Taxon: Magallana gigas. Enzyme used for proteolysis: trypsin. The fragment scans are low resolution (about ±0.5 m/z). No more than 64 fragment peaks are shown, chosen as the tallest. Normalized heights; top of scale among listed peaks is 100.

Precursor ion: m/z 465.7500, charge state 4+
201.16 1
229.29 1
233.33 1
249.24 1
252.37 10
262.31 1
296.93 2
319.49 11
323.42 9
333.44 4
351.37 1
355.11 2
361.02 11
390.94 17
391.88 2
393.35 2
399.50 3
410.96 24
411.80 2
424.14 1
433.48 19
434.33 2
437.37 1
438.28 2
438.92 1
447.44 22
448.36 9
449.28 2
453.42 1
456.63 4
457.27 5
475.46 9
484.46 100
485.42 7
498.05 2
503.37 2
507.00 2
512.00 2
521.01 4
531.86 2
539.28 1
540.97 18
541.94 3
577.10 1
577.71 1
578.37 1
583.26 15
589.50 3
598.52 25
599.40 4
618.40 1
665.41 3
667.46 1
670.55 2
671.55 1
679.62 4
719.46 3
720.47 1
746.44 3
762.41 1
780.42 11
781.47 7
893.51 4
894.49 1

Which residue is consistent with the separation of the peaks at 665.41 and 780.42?
With a residue mass of 115.03, aspartate (D) matches the gap of 115.01.

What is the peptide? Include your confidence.
- IKEFFDIFTTDIKDK [very strong, 99%]

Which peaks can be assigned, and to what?
252.37	y4++
323.42	y8+++
333.44	b5++
361.02	y9+++
390.94	b6++
410.96	y7++
438.28	b7-H2O++
447.44	b7++
475.46	y8-H2O++
484.46	y8++
521.01	b8++
540.97	y9++
583.26	y14+++
598.52	y10++
665.41	b5
679.62	b11++
719.46	y6
720.47	y6 isotope
780.42	b6
781.47	b6 isotope
893.51	b7
894.49	b7 isotope

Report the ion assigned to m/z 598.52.
The annotation at m/z 598.52 is y10++, which stands for the last 10 residues (DIFTTDIKDK), charge 2+.

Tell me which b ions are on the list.
b5, b6, b7, b8 and b11.